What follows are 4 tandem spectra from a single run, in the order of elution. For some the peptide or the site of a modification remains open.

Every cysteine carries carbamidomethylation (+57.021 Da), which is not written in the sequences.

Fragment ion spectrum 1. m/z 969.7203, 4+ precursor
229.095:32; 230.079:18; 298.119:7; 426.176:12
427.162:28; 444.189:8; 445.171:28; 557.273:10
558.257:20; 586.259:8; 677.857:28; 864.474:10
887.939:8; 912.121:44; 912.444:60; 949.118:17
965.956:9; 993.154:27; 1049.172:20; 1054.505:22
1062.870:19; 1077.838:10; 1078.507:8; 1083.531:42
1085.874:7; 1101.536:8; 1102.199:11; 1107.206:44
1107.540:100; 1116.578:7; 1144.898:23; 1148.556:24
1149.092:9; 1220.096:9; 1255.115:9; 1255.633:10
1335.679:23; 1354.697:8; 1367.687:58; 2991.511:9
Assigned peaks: 864.474: y8, 1354.697: y13, 677.857: y13++, 1148.556: y22++, 1255.115: y25++ +AAA, 1367.687: y27++ +PQ, 912.121: y27+++, 1054.505: y31+++, 1083.531: y32+++ +S, 1107.206: y33+++ +A, 1144.898: y34+++ +I, 229.095: b2 +NN, 444.189: b4 +SQ, 557.273: b5 +I, 1335.679: y27-CH4SO++, 298.119: b3-H2O, 426.176: b4-H2O, 427.162: b4-NH3, 1107.540: y33+++ iso1
Suggested sequence: NNSQIASGQNQPQAAAGSHQLSM[+15.9949]GQPHNAAGPSPHTLR [90%]
Backbone bonds with an ion: 10 of 37 | Measured neutral mass: 3874.852 Da | Order not shown by the fragments: S3-Q4, G8-Q11, P12-Q13, G17-Q25, P26-A30, G31-R38

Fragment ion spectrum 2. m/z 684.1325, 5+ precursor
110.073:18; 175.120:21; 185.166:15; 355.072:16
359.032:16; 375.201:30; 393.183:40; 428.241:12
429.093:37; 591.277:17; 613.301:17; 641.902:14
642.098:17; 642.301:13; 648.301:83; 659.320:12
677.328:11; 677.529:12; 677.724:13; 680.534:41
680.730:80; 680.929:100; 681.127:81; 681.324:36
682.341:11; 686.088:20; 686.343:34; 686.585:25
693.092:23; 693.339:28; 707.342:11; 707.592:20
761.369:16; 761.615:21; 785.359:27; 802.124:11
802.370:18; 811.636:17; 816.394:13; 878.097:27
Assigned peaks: 175.120: y1 +R, 375.201: y3 +AE, 591.277: y5 +TD, 648.301: y6 +G, 785.359: y7 +H, 393.183: y7++, 680.534: prec-NH3^5, 110.073: Imm-H, 680.730: prec-NH3^5 iso1, 680.929: prec-NH3^5 iso2, 681.127: prec-NH3^5 iso3
Suggested sequence: LDTVRSICHHSHKRLVACFQGQHGTDAER selected as M+1 [30%]; else LDTVRSICHHSHKRLVACFQ[+0.9840]GQHGTDAER [15%]; else LDTVRSICHHSHKRLVACFQGQ[+0.9840]HGTDAER [15%]
Measured neutral mass: 3415.626 Da (M+1 peak)

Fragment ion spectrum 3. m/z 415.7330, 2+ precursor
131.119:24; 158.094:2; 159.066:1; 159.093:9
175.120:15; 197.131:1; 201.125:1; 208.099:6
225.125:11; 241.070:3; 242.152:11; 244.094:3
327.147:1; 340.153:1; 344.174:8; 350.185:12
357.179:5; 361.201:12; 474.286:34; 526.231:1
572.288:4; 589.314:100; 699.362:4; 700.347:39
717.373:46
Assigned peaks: 175.120: y1 +R, 361.201: y2 +W, 474.286: y3 +L, 589.314: y4 +D, 717.373: y5 +Q, 242.152: b2 +LQ, 357.179: b3 +D, 158.094: y1-NH3, 344.174: y2-NH3, 572.288: y4-NH3, 699.362: y5-H2O, 700.347: y5-NH3, 350.185: y5-H2O++, 225.125: b2-NH3, 340.153: b3-NH3, 244.094: int QD, 159.093: Imm-W
Suggested sequence: LQDLWR [99%]
Backbone bonds with an ion: 5 of 5 | Measured neutral mass: 829.451 Da | Order not shown by the fragments: none

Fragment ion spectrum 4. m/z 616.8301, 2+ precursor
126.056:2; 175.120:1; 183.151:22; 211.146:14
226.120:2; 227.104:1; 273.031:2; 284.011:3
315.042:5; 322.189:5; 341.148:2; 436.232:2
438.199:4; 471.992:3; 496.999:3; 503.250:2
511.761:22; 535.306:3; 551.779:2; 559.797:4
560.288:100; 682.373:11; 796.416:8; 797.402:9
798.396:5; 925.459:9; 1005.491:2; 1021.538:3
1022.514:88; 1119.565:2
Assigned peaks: 175.120: y1 +R, 322.189: y2 +F, 436.232: y3 +N, 535.306: y4 +V, 682.373: y5 +F, 797.402: y6 +N[+0.9840], 925.459: y7 +Q, 1022.514: y8 +P, 511.761: y8++, 1119.565: y9 +P, 560.288: y9++, 211.146: b2 +LP, 1005.491: y8-NH3, 503.250: y8-NH3++, 551.779: y9-NH3++, 183.151: a2, 226.120: int PQ, 341.148: int PQN[+0.9840], 438.199: int PPQN[+0.9840]
Suggested sequence: LPPQN[+0.9840]FVNFR [50%]; else LPPQ[+0.9840]NFVNFR [45%]
Measured neutral mass: 1231.646 Da

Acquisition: The sample was taken from Homo sapiens. Protease for the digest: trypsin. Fragmentation by HCD.